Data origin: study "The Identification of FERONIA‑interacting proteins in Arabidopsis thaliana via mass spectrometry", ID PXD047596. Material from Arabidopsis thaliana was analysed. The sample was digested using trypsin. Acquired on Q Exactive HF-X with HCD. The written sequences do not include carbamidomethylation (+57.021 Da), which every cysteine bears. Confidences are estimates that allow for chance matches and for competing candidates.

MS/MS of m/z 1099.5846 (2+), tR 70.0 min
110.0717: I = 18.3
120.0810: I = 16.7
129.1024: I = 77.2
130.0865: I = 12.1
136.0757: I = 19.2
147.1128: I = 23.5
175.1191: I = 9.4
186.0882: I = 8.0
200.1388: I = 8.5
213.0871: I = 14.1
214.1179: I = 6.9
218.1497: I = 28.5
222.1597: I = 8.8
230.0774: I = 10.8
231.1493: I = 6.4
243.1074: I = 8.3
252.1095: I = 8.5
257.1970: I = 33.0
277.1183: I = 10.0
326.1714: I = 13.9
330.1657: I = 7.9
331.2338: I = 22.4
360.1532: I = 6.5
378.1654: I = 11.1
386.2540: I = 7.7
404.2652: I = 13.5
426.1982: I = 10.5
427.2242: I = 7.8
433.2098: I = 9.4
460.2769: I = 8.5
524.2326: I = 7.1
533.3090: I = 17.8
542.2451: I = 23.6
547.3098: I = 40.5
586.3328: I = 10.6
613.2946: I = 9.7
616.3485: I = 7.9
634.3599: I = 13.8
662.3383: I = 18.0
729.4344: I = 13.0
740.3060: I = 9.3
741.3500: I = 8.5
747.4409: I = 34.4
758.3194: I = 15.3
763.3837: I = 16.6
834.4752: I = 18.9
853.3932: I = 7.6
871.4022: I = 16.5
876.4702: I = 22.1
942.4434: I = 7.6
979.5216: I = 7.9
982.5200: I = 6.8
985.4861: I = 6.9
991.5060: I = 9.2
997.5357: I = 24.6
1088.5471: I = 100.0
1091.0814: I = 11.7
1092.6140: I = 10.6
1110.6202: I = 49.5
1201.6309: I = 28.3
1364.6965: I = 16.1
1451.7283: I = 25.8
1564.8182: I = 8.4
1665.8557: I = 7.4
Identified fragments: 120.0810 = immonium F, 129.1024 = y1-H2O, 130.0865 = y1-NH3, 136.0757 = immonium Y, 147.1128 = y1, 200.1388 = y2-H2O, 213.0871 = int(PD), 218.1497 = y2, 257.1970 = b2, 277.1183 = int(FE), 326.1714 = int(LPD), 330.1657 = int(DLT), 331.2338 = y3, 360.1532 = int(FET-H2O), 378.1654 = int(FET), 386.2540 = b3-H2O, 404.2652 = b3, 460.2769 = y4, 533.3090 = b4, 542.2451 = int(PDLTD), 547.3098 = y5, 616.3485 = b5-H2O, 634.3599 = b5, 662.3383 = y6, 729.4344 = b6-H2O, 747.4409 = b6, 763.3837 = y7, 834.4752 = b7, 876.4702 = y8, 979.5216 = b8-H2O, 997.5357 = b8, 1088.5471 = y10, 1092.6140 = b9-H2O, 1110.6202 = b9, 1201.6309 = y11, 1364.6965 = y12, 1451.7283 = y13, 1564.8182 = y14, 1665.8557 = y15
Match: KKFETLSYLPDLTDSELAK
Reliability: firm
Formula: C100H160N22O33; Calculated mass: 2197.1518 Da; Precursor error: +1.3 ppm; Intensity explained: 78%; Bond coverage: 16 of 18; Precursor neutral mass: 2197.155 Da